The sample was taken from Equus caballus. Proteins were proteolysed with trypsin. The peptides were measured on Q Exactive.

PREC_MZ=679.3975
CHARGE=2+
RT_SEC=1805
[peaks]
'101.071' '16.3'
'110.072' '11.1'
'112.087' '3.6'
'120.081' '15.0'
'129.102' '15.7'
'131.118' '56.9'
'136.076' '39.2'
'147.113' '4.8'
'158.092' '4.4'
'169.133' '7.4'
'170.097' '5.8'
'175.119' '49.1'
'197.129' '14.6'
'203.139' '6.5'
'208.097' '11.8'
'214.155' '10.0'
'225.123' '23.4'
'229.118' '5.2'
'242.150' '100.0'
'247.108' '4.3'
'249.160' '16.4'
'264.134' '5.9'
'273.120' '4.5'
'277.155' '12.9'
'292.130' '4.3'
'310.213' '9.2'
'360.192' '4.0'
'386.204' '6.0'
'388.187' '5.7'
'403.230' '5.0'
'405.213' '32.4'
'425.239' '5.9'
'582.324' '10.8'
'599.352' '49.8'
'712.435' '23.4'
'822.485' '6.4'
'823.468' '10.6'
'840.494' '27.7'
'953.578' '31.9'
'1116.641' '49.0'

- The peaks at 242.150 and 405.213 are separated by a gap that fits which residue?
  The residue mass of tyrosine (Y) is 163.063, which matches the gap of 163.063.

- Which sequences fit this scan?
  LQYLQLPVLDR
Certainty: near certain

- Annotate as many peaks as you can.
  y(1) at 175.119, y(3) at 403.230, y(5) at 599.352, y(6) at 712.435, y(7) at 840.494, y(8) at 953.578, y(9) at 1116.641, b(2) at 242.150, b(3) at 405.213, y(1)-NH3 at 158.092, y(2)-NH3 at 273.120, y(3)-NH3 at 386.204, y(5)-NH3 at 582.324, y(7)-H2O at 822.485, y(7)-NH3 at 823.468, b(2)-NH3 at 225.123, b(3)-NH3 at 388.187, a(2) at 214.155, PV-CO internal at 169.133, PV internal at 197.129, LD internal at 229.118, YL-CO internal at 249.160, QY-CO internal at 264.134, YL internal at 277.155, QY internal at 292.130, LPV internal at 310.213, PVLD internal at 425.239, imm(Q) at 101.071, imm(R-NH3) at 112.087, imm(Y) at 136.076

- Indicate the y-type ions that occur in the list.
  y1, y3, y5, y6, y7, y8 and y9.